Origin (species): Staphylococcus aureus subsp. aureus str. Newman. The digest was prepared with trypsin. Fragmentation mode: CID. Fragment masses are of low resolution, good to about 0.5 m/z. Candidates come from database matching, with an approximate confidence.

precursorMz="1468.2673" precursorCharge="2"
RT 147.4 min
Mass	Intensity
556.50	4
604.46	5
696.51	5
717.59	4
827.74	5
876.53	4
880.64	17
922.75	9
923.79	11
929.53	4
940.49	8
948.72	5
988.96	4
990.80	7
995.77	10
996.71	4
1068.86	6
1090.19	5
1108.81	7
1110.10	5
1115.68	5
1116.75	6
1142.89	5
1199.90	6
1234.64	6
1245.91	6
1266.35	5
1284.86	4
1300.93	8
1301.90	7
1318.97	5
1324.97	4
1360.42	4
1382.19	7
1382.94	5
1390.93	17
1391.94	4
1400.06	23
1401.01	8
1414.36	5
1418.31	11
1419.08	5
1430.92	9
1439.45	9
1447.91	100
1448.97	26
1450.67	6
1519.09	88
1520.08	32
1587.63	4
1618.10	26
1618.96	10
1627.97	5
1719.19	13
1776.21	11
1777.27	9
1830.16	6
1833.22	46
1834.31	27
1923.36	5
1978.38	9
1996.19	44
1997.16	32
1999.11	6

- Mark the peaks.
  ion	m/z
y5	604.46
y6	717.59
y7	880.64
y8	995.77
y9	1108.81
y12	1390.93
y13	1447.91
y14	1519.09
y15	1618.10
y16	1719.19
y17	1776.21
y18	1833.22
y19	1996.19
b6	556.50
b9	827.74
b14	1318.97
y13-NH3	1430.92
b10-H2O	922.75
b10-NH3	923.79
b12-H2O	1142.89
b13-H2O	1199.90
b14-H2O	1300.93
b15-H2O	1400.06
b21-H2O	1923.36
y8 iso1	996.71
y12 iso1	1391.94
y13 iso1	1448.97
y14 iso1	1520.08
y15 iso1	1618.96
y17 iso1	1777.27
y18 iso1	1834.31
y19 iso1	1997.16

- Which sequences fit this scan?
  LGANSLLSAIYGGTVAGPNAIDYISNIDR
Confidence: near certain

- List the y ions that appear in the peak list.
  y5, y6, y7, y8, y9, y12, y13, y14, y15, y16, y17, y18 and y19.

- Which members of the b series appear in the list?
  b6, b9 and b14.